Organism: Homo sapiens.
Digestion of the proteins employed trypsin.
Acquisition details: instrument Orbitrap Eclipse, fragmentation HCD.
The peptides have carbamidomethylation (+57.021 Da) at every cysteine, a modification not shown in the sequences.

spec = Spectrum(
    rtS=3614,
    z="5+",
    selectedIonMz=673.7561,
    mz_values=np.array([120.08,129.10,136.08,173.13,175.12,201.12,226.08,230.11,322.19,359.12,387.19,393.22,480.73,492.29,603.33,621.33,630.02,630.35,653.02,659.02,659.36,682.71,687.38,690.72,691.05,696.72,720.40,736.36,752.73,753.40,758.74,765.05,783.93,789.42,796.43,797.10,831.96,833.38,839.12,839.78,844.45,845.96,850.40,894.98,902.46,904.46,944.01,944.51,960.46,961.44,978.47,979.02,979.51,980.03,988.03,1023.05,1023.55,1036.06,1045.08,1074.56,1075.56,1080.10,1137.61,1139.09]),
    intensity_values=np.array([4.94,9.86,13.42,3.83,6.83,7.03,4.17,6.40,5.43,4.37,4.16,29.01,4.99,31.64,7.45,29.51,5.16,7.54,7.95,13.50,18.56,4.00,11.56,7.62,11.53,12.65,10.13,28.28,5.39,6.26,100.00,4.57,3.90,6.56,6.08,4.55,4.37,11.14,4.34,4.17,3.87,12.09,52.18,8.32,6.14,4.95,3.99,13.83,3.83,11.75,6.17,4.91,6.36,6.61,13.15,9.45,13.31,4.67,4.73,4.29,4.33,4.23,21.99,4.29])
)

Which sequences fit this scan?
TQGTKIASDGLKGRVFEVSLADLQNDEVAFR (almost certain)

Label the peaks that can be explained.
- y1 +R, 175.12
- y2 +F, 322.19
- y3 +A, 393.22
- y4 +V, 492.29
- y5 +E, 621.33
- y6 +D, 736.36
- y7 +N, 850.40
- y8 +Q, 978.47
- b2 +TQ, 230.11
- b9, 902.46
- b17(2+), 894.98
- b18(2+) +V, 944.51
- b18(3+), 630.02
- b19(2+) +S, 988.03
- b19(3+), 659.02
- b20(3+) +L, 696.72
- b21(2+) +A, 1080.10
- b21(3+), 720.40
- b22(2+) +D, 1137.61
- b22(3+), 758.74
- b23(3+) +L, 796.43
- b24(3+) +Q, 839.12
- y7-NH3, 833.38
- y8-NH3, 961.44
- y8-H2O(2+), 480.73
- b19-H2O(2+), 979.02
- b20-NH3(2+), 1036.06
- int(SL-CO), 173.13
- int(SL), 201.12
- int(NDE), 359.12
- int(IASD), 387.19
- immonium F, 120.08
- b18(3+) iso1, 630.35
- b19(3+) iso1, 659.36

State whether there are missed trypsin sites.
The missed-cleavage count is 3, with no cut after K5, K12 and R14.

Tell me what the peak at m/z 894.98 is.
The identity of the m/z 894.98 peak is b17(2+): the first 17 residues (TQGTKIASDGLKGRVFE), charge 2+.